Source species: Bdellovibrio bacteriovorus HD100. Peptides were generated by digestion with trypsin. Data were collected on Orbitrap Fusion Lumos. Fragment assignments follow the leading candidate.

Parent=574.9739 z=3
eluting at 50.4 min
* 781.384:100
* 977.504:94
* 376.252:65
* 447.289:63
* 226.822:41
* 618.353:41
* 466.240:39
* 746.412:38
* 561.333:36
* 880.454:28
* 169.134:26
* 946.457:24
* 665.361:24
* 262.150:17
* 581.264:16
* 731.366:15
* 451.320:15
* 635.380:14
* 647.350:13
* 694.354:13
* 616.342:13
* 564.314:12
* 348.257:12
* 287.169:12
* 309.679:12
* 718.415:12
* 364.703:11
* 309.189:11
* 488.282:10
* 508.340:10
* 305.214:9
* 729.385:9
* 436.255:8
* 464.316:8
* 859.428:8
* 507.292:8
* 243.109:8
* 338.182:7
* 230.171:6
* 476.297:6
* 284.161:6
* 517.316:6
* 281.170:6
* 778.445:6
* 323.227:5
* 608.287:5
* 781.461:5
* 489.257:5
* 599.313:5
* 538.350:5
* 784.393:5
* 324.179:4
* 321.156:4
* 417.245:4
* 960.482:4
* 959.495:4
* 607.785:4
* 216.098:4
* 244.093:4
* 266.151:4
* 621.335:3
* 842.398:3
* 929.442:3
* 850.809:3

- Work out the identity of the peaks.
  338.182 -> y2 +YR | 466.240 -> y3 +Q | 581.264 -> y4 +D | 694.354 -> y5 +L | 781.384 -> y6 +S | 880.454 -> y7 +V | 977.504 -> y8 +P | 489.257 -> y8^2+ | 376.252 -> b1 +(tmtpro)-A | 447.289 -> b2 +A | 561.333 -> b3 +N | 618.353 -> b4 +G | 746.412 -> b5 +Q | 321.156 -> y2-17 | 959.495 -> y8-18 | 960.482 -> y8-17 | 729.385 -> b5-17 | 348.257 -> a1 | 718.415 -> a5 | 216.098 -> int(DQ-28) | 243.109 -> int(ANG) | 244.093 -> int(DQ) | 266.151 -> int(PVS-18) | 284.161 -> int(PVS) | 305.214 -> cleaved tag

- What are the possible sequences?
  (tmtpro)-AANGQPVSLDQYR, 0.99

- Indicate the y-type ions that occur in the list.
  y2, y3, y4, y5, y6, y7 and y8.